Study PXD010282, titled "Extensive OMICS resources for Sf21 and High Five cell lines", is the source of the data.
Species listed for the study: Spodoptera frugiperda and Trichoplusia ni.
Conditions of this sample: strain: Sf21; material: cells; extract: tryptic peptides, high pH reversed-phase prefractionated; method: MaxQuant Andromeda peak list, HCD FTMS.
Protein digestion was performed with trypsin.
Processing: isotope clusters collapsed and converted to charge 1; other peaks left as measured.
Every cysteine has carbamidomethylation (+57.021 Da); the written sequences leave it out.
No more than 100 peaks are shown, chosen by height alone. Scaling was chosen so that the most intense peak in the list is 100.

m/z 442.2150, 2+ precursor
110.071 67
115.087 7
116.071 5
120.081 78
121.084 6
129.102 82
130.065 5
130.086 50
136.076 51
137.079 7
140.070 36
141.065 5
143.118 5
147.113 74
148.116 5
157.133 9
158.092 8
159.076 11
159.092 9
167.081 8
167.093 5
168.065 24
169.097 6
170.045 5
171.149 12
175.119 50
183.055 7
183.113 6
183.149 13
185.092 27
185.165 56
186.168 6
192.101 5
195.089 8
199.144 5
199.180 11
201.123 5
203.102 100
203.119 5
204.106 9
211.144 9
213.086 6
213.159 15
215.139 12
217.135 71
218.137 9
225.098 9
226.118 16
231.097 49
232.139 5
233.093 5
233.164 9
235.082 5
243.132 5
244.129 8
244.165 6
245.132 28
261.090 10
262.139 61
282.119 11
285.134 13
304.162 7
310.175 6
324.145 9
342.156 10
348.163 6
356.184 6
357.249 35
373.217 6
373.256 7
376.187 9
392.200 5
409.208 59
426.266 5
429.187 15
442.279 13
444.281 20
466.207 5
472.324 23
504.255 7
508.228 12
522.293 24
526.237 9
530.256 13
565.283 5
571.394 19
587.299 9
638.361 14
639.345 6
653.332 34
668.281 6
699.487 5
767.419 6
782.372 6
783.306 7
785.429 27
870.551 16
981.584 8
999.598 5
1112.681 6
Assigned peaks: y1 = 147.113, y2 = 262.139, y3 = 409.208, y4 = 522.293, y5 = 653.332, y6 = 782.372, b2 = 231.097, y1-H2O = 129.102, y1-NH3 = 130.086, y2-H2O = 244.129, b2-H2O = 213.086, a2 = 203.102, int. LFD = 376.187, int. MLF = 392.200, F immonium = 120.081, F immonium isotope = 121.084, y1 isotope = 148.116, a2 isotope = 204.106
Candidates, best first:
  TEMLFDK (confident)
Modifications: none; Formula: C39H62N8O13S; Error: -0.3 ppm; Matched intensity: 38%; Cleavages seen: 6 of 6; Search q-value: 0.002; Organism: Spodoptera frugiperda